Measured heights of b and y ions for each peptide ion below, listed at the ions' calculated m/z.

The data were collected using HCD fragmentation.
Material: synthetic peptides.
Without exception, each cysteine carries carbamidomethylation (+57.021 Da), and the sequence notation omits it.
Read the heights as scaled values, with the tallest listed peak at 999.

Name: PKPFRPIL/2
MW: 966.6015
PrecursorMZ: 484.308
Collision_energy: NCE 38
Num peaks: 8
132.102 30 y1
226.155 110 b2
342.239 40 y3
371.734 30 y6(2+)
498.340 30 y4
645.408 90 y5
742.461 999 y6
870.556 40 y7

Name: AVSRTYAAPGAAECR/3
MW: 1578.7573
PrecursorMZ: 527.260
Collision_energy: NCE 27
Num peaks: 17
335.150 40 y2
375.201 30 b7(2+)
380.674 999 y7(2+)
410.719 20 b8(2+)
416.193 40 y8(2+)
464.192 50 y3
487.756 30 b10(2+)
535.229 100 y4
606.266 80 y5
663.288 260 y6
678.357 30 b6
705.333 80 y13(2+)
749.394 170 b7
760.341 300 y7
820.431 549 b8
831.378 10 y8
974.505 20 b10

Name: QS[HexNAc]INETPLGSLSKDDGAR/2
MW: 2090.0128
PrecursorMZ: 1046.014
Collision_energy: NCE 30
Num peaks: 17
175.119 30 y1
303.178 320 y3
418.204 150 y4
533.231 70 y5
608.320 110 y12(2+)
658.844 40 y13(2+)
748.358 100 y7
780.387 130 y15(2+)
836.929 100 y16(2+)
837.415 70 b14(2+)
861.442 40 y8
948.474 30 y9
1005.496 230 y10
1215.633 999 y12
1316.680 240 y13
1445.723 30 y14
1559.766 130 y15

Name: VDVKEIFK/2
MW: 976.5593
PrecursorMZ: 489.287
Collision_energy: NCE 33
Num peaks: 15
147.113 999 y1
215.103 879 b2
294.181 490 y2
314.171 70 b3
332.705 50 y5(2+)
382.239 410 y6(2+)
407.265 180 y3
439.753 230 y7(2+)
536.308 480 y4
571.309 210 b5
664.403 549 y5
684.393 170 b6
763.471 370 y6
831.461 60 b7
878.498 190 y7

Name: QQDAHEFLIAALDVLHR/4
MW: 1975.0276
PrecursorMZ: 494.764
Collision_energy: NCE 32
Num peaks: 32
156.593 40 y2(2+)
175.119 260 y1
213.135 70 y3(2+)
257.124 20 b2
262.669 130 y4(2+)
290.627 20 b5(2+)
312.178 420 y2
320.182 130 y5(2+)
376.724 250 y6(2+)
412.243 200 y7(2+)
425.262 679 y3
428.683 90 b7(2+)
447.761 350 y8(2+)
485.225 190 b8(2+)
504.303 110 y9(2+)
524.330 480 y4
541.767 100 b9(2+)
560.846 20 y10(2+)
577.285 110 b10(2+)
580.247 20 b5
612.804 30 b11(2+)
639.357 999 y5
709.290 20 b6
752.441 320 y6
823.478 220 y7
856.358 40 b7
894.516 240 y8
969.442 110 b8
1007.600 30 y9
1082.526 20 b9
1153.564 10 b10
1224.601 10 b11

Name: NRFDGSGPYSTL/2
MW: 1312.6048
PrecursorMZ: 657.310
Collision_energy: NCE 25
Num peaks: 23
132.102 87 y1
233.150 510 y2
271.151 76 b2
320.182 195 y3
367.664 22 b7(2+)
416.191 250 b8(2+)
418.220 54 b3
497.723 250 b9(2+)
533.247 141 b4
541.239 239 b10(2+)
580.298 109 y5
590.268 65 b5
591.762 98 b11(2+)
637.319 76 y6
677.300 228 b6
734.322 489 b7
781.373 33 y8
831.374 33 b8
896.400 22 y9
994.438 999 b9
1043.468 43 y10
1081.470 565 b10
1182.517 98 b11

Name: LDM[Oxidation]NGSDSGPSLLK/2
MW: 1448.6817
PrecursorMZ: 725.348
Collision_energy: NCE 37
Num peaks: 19
147.113 876 y1
229.118 505 b2
260.197 783 y2
351.213 41 y7(2+)
373.281 288 y3
376.154 330 b3
460.313 113 y4
490.197 31 b4
547.218 41 b5
557.366 566 y5
611.293 21 y12(2+)
614.387 762 y6
701.419 999 y7
749.277 21 b7
816.446 618 y8
903.478 433 y9
960.500 700 y10
1074.543 525 y11
1221.578 21 y12

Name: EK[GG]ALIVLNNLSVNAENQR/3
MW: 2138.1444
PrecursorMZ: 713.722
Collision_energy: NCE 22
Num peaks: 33
175.119 40 y1
303.178 40 y2
366.175 30 y6(2+)
372.188 40 b2
415.709 40 y7(2+)
417.220 110 y3
441.276 20 b7(2+)
459.225 30 y8(2+)
498.298 90 b8(2+)
515.767 30 y9(2+)
546.263 130 y4
555.319 350 b9(2+)
556.309 90 b4
572.789 30 y10(2+)
611.861 220 b10(2+)
617.300 180 y5
629.810 40 y11(2+)
655.377 110 b11(2+)
669.393 120 b5
686.352 50 y12(2+)
731.343 629 y6
735.887 40 y13(2+)
768.461 240 b6
797.452 40 b14(2+)
830.411 350 y7
881.545 170 b7
917.444 999 y8
995.588 70 b8
1030.528 130 y9
1109.631 140 b9
1144.571 60 y10
1222.715 40 b10
1258.613 40 y11

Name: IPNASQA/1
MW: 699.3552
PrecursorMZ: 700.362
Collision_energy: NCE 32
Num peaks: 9
211.144 240 b2
218.114 80 y2
305.146 120 y3
325.187 390 b3
376.183 80 y4
396.224 460 b4
483.256 250 b5
587.278 999 y6
611.315 180 b6